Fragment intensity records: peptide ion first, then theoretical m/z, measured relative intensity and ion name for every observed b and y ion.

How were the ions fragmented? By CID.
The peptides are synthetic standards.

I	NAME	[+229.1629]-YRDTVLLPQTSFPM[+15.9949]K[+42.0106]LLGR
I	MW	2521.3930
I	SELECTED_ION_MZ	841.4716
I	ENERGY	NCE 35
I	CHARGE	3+
#m/z  Intensität  Zuordnung
314.711  0.01  y5²⁺
332.684  0.22  b3²⁺
345.224  0.06  y3
383.208  0.05  b4²⁺
388.228  0.01  y6²⁺
432.742  0.05  b5²⁺
436.755  0.24  y7²⁺
458.309  0.06  y4
489.285  0.16  b6²⁺
510.289  0.06  y8²⁺
545.827  0.82  b7²⁺
553.805  0.02  y9²⁺
594.353  0.15  b8²⁺
604.329  0.06  y10²⁺
628.414  0.05  y5
658.382  0.41  b9²⁺
664.362  0.07  b3
668.358  0.07  y11²⁺
708.906  0.35  b10²⁺
716.884  0.18  y12²⁺
752.422  0.47  b11²⁺
765.409  0.02  b4
773.427  0.01  y13²⁺
775.449  0.05  y6
825.956  0.54  b12²⁺
829.969  0.09  y14²⁺
864.478  0.07  b5
872.502  0.57  y7
874.483  0.18  b13²⁺
930.027  0.01  y16²⁺
948.000  0.05  b14²⁺
977.562  0.22  b6
1019.571  0.13  y8
1033.053  0.11  b15²⁺
1065.591  0.03  y18²⁺
1089.595  0.14  b16²⁺
1090.646  1.00  b7
1106.603  0.19  y9
1146.137  0.10  b17²⁺
1174.648  0.02  b18²⁺
1207.650  0.17  y10
1315.757  0.03  b9
1335.709  0.02  y11
1416.805  0.01  b10
1432.762  0.13  y12
1503.837  0.02  b11
1650.905  0.02  b12

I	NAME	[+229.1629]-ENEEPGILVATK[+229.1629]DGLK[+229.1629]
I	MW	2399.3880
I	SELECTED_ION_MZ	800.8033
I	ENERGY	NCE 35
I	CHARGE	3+
#m/z  Intensität  Zuordnung
273.694  0.03  y3²⁺
331.208  0.05  y4²⁺
359.213  0.10  b1
376.276  0.31  y1
473.256  0.13  b2
489.360  0.05  y2
509.837  0.08  y5²⁺
546.381  1.00  y3
560.361  0.15  y6²⁺
595.879  0.26  y7²⁺
602.298  0.24  b3
645.413  0.15  y8²⁺
661.408  0.24  y4
701.955  0.18  y9²⁺
731.341  0.73  b4
758.497  0.15  y10²⁺
828.394  0.03  b5
835.534  0.58  y12²⁺
870.501  0.16  b12²⁺
885.415  0.19  b6
900.056  0.15  y13²⁺
928.014  0.92  b13²⁺
956.525  0.13  b14²⁺
964.577  0.11  y14²⁺
998.499  0.26  b7
1013.067  0.47  b15²⁺
1018.666  0.11  y5
1021.599  0.32  y15²⁺
1111.583  0.15  b8
1119.714  0.15  y6
1190.751  0.21  y7
1210.652  0.11  b9
1281.689  0.05  b10
1289.819  0.08  y8
1382.736  0.03  b11
1402.903  0.05  y9
1515.987  0.03  y10
1670.062  0.03  y12

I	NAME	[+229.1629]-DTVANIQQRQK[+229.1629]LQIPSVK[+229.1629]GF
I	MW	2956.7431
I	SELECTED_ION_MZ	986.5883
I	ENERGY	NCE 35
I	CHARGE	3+
#m/z  Intensität  Zuordnung
345.197  0.12  b1
446.245  0.09  b2
545.313  0.08  b3
580.366  0.14  y3
616.350  0.08  b4
628.351  0.04  b9²⁺
679.434  0.06  y4
692.381  0.02  b10²⁺
730.393  0.13  b5
766.466  0.06  y5
788.005  0.03  y10²⁺
843.477  0.14  b6
852.035  0.06  y11²⁺
863.519  1.00  y6
871.010  0.15  b11²⁺
927.552  0.25  b12²⁺
930.085  0.13  y12²⁺
971.536  0.18  b7
976.603  0.11  y7
991.581  0.53  b13²⁺
994.115  0.05  y13²⁺
1048.123  0.57  b14²⁺
1058.144  0.11  y14²⁺
1096.649  0.04  b15²⁺
1099.594  0.05  b8
1104.661  0.08  y8
1114.686  0.08  y15²⁺
1140.165  0.05  b16²⁺
1171.707  0.13  y16²⁺
1189.700  0.10  b17²⁺
1207.226  0.25  y17²⁺
1217.745  0.07  y9
1255.696  0.03  b9
1256.760  0.15  y18²⁺
1307.284  0.34  y19²⁺
1368.329  0.01  b18²⁺
1383.754  0.05  b10
1575.003  0.01  y10
1703.062  0.01  y11
1854.096  0.01  b12

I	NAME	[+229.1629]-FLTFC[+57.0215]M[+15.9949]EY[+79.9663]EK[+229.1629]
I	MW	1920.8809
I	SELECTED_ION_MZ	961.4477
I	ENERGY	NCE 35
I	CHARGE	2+
#m/z  Intensität  Zuordnung
376.276  0.82  y1
377.239  0.80  b1
490.323  0.85  b2
505.318  0.28  y2
591.370  0.86  b3
592.732  0.19  y6²⁺
666.266  0.04  y7²⁺
716.790  0.08  y8²⁺
738.439  0.81  b4
748.348  0.63  y3
773.332  0.18  y9²⁺
877.391  0.46  y4
898.469  1.00  b5
1024.426  0.24  y5
1045.505  0.21  b6
1174.547  0.28  b7
1184.457  0.20  y6
1331.525  0.52  y7
1417.577  0.12  b8
1432.573  0.71  y8
1545.657  0.34  y9
1546.620  0.48  b9

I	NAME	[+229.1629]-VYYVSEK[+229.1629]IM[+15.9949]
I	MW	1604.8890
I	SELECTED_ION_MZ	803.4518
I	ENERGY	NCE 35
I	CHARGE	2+
#m/z  Intensität  Zuordnung
329.239  0.13  b1
492.302  0.12  b2
557.804  0.01  y7²⁺
636.395  0.07  y3
655.365  0.13  b3
664.387  0.45  b7²⁺
720.929  1.00  b8²⁺
754.434  0.17  b4
765.438  0.03  y4
841.466  0.03  b5
852.470  0.12  y5
951.538  0.07  y6
970.508  0.09  b6
1114.602  0.09  y7
1277.665  0.13  y8
1327.766  0.01  b7

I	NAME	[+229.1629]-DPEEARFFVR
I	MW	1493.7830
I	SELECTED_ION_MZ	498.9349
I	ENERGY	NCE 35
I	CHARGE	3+
#m/z  Intensität  Zuordnung
175.119  0.04  y1
274.187  0.02  y2
345.197  0.40  b1
398.235  0.88  y6²⁺
421.256  0.03  y3
442.250  0.02  b2
462.756  0.21  y7²⁺
464.240  0.04  b6²⁺
537.775  0.02  b7²⁺
568.324  0.08  y4
571.292  0.12  b3
575.804  1.00  y9²⁺
611.309  0.10  b8²⁺
660.843  0.16  b9²⁺
700.335  0.25  b4

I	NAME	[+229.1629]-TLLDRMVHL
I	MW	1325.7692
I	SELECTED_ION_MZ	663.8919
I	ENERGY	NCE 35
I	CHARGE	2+
#m/z  Intensität  Zuordnung
269.161  0.08  y2
331.218  0.06  b1
368.229  0.02  y3
414.761  0.05  b5²⁺
444.302  0.06  b2
480.281  0.07  b6²⁺
498.787  0.01  y8²⁺
499.270  0.03  y4
529.815  0.08  b7²⁺
557.386  0.06  b3
598.345  1.00  b8²⁺
672.413  0.32  b4
770.398  0.04  y6
828.514  0.03  b5
883.482  0.06  y7
959.555  0.02  b6
996.566  0.07  y8
1058.623  0.12  b7

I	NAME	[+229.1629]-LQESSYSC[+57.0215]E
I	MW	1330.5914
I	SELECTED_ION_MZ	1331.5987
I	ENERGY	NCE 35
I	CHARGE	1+
#m/z  Intensität  Zuordnung
471.313  0.28  b2
558.186  0.01  y4
600.355  0.59  b3
645.218  0.02  y5
687.387  0.43  b4
732.250  0.02  y6
774.419  0.72  b5
861.293  0.02  y7
937.483  1.00  b6
989.352  0.07  y8
1024.515  0.83  b7
1184.546  0.60  b8

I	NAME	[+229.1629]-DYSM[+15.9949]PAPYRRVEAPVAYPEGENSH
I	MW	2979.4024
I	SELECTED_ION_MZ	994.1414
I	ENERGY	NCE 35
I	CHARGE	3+
#m/z  Intensität  Zuordnung
345.197  0.33  b1
543.216  0.67  y5
769.311  1.00  y7
855.927  0.67  b12²⁺
932.374  0.33  y8
1106.557  0.33  b17²⁺
1120.048  0.33  y20²⁺
1219.604  1.00  b19²⁺
1270.570  0.67  y12
1312.636  0.33  b21²⁺
1318.614  0.67  y23²⁺
1413.174  0.33  b23²⁺

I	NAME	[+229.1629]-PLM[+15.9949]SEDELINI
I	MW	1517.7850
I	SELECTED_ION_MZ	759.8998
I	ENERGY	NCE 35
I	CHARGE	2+
#m/z  Intensität  Zuordnung
246.145  0.23  y2
359.229  0.14  y3
440.307  0.03  b2
472.313  0.03  y4
587.342  0.17  b3
601.356  0.11  y5
674.374  0.03  b4
716.383  0.14  y6
803.417  0.06  b5
918.444  0.06  b6
932.457  0.03  y8
1047.487  0.29  b7
1160.571  0.66  b8
1273.655  1.00  b9

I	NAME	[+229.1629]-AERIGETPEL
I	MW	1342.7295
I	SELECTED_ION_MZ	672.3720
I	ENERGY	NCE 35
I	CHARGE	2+
#m/z  Intensität  Zuordnung
301.207  0.04  b1
358.197  0.19  y3
378.732  0.04  b5²⁺
430.250  0.09  b2
443.253  0.36  b6²⁺
457.751  0.02  y8²⁺
459.245  0.06  y4
493.777  0.21  b7²⁺
542.303  0.06  b8²⁺
586.351  0.07  b3
606.825  1.00  b9²⁺
699.435  0.02  b4
756.457  0.02  b5
758.393  0.02  y7
885.499  0.12  b6
914.494  0.09  y8
986.547  0.13  b7
1043.537  0.04  y9
1212.642  0.01  b9